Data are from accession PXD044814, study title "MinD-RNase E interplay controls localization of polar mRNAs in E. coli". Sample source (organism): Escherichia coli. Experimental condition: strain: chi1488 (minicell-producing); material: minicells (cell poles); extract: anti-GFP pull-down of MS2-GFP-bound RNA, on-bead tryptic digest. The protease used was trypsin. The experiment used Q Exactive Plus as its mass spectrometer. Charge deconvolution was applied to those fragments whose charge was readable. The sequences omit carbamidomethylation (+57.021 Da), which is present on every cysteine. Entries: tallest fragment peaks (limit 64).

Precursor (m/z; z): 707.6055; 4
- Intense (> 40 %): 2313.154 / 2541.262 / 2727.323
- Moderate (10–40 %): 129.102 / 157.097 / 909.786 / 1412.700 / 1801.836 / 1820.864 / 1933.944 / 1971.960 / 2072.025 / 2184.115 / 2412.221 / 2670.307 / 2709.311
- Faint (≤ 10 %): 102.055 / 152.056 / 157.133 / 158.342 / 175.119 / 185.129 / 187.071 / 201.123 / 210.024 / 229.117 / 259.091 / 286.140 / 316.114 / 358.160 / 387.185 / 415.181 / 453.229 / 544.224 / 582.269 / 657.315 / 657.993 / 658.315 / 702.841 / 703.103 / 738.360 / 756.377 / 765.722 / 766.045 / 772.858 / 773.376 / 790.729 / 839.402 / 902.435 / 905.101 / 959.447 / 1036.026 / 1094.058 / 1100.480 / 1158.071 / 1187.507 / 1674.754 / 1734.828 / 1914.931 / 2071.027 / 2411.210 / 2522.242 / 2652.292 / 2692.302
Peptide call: VGEEVEIVGIKETQKSTCTGVEMFR with an M+1 precursor
Probability: 90%
PTMs: only the fixed ones; Formula: C120H200N32O42S2; Bond coverage: 19 of 24
Ion assignments:
m/z 102.06: imm. E
m/z 129.10: a2
m/z 157.10: b2
m/z 175.12: y1
m/z 187.07: internal GE
m/z 201.12: internal EV-CO
m/z 229.12: internal EV
m/z 259.09: internal EE
m/z 286.14: b3
m/z 316.11: internal GEE
m/z 358.16: internal EEV
m/z 387.19: a4
m/z 415.18: b4
m/z 453.23: y3
m/z 582.27: y4
m/z 657.99: y17^3+
m/z 658.32: y11^2+
m/z 703.10: prec-NH3^4+
m/z 738.36: y6
m/z 756.38: b7
m/z 772.86: y13^2+
m/z 839.40: y7
m/z 909.79: y24^3+
m/z 1036.03: y18^2+
m/z 1100.48: y9
m/z 1187.51: y10
m/z 1801.84: y15
m/z 1914.93: y16
m/z 1971.96: y17
m/z 2071.03: y18
m/z 2072.03: b19-NH3
m/z 2184.12: y19
m/z 2313.15: y20
m/z 2412.22: y21
m/z 2541.26: y22
m/z 2652.29: b24
m/z 2670.31: y23
m/z 2709.31: y24-H2O
m/z 2727.32: y24